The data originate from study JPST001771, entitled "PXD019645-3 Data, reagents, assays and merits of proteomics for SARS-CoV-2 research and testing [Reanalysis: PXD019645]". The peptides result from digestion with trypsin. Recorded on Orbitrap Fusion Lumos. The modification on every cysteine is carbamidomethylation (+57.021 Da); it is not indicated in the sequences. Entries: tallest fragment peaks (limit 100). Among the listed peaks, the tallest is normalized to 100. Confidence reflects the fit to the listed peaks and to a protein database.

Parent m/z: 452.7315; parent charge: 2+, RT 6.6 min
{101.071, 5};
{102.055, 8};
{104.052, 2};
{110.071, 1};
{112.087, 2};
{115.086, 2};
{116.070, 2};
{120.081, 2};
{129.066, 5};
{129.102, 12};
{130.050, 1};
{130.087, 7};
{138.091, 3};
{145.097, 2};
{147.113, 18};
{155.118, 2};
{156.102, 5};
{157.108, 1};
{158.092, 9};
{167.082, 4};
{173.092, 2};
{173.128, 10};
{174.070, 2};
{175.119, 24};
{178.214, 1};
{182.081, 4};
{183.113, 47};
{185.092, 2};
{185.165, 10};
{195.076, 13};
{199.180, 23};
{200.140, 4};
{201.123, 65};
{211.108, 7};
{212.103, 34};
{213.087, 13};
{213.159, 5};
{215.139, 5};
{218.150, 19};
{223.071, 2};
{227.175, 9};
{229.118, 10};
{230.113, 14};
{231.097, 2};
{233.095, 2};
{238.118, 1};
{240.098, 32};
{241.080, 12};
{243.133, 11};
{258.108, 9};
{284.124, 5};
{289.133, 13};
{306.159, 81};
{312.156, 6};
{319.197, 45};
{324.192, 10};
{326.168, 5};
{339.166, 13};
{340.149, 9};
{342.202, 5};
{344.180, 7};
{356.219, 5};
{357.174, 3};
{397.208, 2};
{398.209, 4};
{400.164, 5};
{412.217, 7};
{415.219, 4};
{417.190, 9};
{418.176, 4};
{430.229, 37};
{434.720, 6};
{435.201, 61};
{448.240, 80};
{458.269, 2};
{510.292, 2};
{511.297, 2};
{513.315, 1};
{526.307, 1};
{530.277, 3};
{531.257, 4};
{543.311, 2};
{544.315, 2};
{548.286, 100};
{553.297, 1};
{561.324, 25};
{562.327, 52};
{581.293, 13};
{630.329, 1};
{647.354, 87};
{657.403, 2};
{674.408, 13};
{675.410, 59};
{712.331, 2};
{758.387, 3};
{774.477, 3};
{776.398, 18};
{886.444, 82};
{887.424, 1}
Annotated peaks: {"a1": 101.071, "Imm-E": 102.055, "Imm-M": 104.052, "Imm-R-NH3": 112.087, "y1-H2O": 157.108, "y1-NH3": 158.092, "y1": 175.119, "a2": 230.113, "b2-H2O": 240.098, "b2-NH3": 241.080, "b2": 258.108, "y2-NH3": 289.133, "y2": 306.159, "internal-EVL-H2O": 324.192, "b3-H2O": 339.166, "b3-NH3": 340.149, "internal-EVL": 342.202, "b3": 357.174, "y3-H2O": 417.190, "y3-NH3": 418.176, "y3": 435.201, "y4-H2O": 530.277, "y4-NH3": 531.257, "y4": 548.286, "b5-H2O": 581.293, "y5-NH3": 630.329, "y5": 647.354, "b6-H2O": 712.331, "y6-H2O": 758.387, "y6": 776.398}
Top hit: QEVLEMR - near certain
Modifications: none | Chemical formula: C37H65N11O13S | Calculated monoisotopic mass: 903.4484 Da | Mass error: +0.0 ppm | Cleavages seen: 6 of 6 | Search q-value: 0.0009 | Residues the ladder does not order: none